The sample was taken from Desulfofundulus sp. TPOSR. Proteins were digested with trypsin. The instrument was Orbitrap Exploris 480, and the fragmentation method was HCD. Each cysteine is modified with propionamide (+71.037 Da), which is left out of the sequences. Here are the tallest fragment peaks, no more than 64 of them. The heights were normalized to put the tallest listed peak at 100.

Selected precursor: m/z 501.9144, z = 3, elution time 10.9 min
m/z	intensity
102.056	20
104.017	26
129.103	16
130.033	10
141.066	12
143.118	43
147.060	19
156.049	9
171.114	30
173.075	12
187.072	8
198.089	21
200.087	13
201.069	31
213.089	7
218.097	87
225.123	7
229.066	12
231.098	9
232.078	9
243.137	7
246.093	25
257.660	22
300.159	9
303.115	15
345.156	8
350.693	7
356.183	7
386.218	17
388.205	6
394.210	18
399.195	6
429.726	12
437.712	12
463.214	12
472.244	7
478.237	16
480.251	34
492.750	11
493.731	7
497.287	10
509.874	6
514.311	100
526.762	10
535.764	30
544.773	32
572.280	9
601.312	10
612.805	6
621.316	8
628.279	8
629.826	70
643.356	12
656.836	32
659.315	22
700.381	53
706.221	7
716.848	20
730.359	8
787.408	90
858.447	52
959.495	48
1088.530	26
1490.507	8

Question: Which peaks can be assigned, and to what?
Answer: 102.056 is imm(E), 129.103 is y1-H2O, 143.118 is int. GI-CO, 171.114 is int. GI, 187.072 is int. GE, 213.089 is int. ET-H2O, 218.097 is a2, 225.123 is int. IE-H2O, 231.098 is int. ET, 232.078 is int. CG, 243.137 is int. IE, 246.093 is b2, 257.660 is y4++, 300.159 is int. GIE, 303.115 is b3, 350.693 is y6++, 394.210 is y7++, 429.726 is y8++, 478.237 is y13+++, 480.251 is y9++, 497.287 is y4-NH3, 514.311 is y4, 535.764 is y10-H2O++, 544.773 is y10++, 601.312 is y11++, 621.316 is y12-NH3++, 628.279 is b6-H2O, 629.826 is y12++, 643.356 is y5, 700.381 is y6, 716.848 is y13++, 787.408 is y7, 858.447 is y8, 959.495 is y9, 1088.530 is y10

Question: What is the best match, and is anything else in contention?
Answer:
1. ACGIETASGEPNRK (99%)